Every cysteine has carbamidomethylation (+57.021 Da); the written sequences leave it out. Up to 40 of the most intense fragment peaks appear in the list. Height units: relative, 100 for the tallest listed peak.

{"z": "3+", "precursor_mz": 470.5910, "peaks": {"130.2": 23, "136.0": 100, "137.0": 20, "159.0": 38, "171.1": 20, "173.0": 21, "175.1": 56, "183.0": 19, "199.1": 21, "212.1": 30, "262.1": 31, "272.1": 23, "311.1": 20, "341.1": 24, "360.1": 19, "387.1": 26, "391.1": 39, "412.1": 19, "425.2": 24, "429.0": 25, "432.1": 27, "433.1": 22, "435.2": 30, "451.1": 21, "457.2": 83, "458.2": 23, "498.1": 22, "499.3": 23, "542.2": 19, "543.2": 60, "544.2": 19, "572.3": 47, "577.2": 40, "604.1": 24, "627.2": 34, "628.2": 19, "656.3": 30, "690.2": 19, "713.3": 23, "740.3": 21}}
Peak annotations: 360.1 -> y3 | 457.2 -> y4 | 604.1 -> y5 | 425.2 -> b5 | 572.3 -> b6 | 136.0 -> Imm-Y | 458.2 -> y4 M+1
Top hit: KPAGAFYAFPNVK (prob. 90%)
PTMs: none
Elemental formula: C69H100N16O16
Theoretical neutral mass: 1408.7503 Da
Precursor error: +0.6 ppm
Share of listed intensity explained: 27%
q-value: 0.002
Protein match: Aminotransferase (Tery_2717, Q111B9)
Protein positions: 315-327
Protein's organism: Trichodesmium erythraeum

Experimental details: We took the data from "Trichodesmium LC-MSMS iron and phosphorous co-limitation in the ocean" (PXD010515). The sample was obtained from Trichodesmium erythraeum IMS101. Sample details: strain: IMS101. Proteins were cut into peptides with trypsin. Instrument | Orbitrap Fusion. Fragment m/z values are accurate only to about 0.5.